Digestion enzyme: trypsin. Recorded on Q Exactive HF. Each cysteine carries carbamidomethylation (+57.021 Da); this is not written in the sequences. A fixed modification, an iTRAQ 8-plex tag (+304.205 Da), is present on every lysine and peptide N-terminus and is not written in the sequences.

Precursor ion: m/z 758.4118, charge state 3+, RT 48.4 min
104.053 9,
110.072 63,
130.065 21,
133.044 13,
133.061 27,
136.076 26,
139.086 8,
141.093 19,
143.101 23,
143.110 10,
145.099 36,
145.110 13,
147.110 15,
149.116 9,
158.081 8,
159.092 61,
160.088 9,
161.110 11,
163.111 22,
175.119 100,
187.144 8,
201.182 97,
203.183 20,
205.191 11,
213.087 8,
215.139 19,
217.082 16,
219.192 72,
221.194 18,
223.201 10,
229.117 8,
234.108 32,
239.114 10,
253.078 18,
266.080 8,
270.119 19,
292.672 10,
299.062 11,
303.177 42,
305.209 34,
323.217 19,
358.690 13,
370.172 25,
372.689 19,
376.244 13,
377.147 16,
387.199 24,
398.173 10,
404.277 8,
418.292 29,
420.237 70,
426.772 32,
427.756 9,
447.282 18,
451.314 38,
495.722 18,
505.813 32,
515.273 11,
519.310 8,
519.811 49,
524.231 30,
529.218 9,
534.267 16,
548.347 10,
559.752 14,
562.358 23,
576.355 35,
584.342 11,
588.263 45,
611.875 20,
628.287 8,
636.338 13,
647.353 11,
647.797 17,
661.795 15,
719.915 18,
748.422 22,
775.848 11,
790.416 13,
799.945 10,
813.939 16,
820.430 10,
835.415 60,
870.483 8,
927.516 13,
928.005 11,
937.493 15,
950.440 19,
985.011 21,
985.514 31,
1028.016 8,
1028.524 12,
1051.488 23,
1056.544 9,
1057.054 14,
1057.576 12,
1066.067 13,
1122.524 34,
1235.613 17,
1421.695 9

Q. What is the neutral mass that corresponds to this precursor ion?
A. Neutral mass: 2272.214 Da; formula: (m/z − 1.00728) × 3.

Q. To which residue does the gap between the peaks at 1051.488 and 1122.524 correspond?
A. The separation is 71.036, consistent with alanine (A) at residue mass 71.037.

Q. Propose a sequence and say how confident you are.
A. DKWLATDGMLFPDR (almost certain)

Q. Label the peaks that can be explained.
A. 104.053 is M immonium, 159.092 is W immonium, 175.119 is y1, 370.172 is y3-NH3, 387.199 is y3, 420.237 is b1, 426.772 is b2^2, 519.811 is b3^2, 534.267 is y4, 576.355 is b4^2, 611.875 is b5^2, 647.353 is y5, 719.915 is b7^2, 748.422 is b8^2, 813.939 is b9^2, 835.415 is y7, 870.483 is b10^2, 950.440 is y8, 1051.488 is y9, 1122.524 is y10, 1235.613 is y11, 1421.695 is y12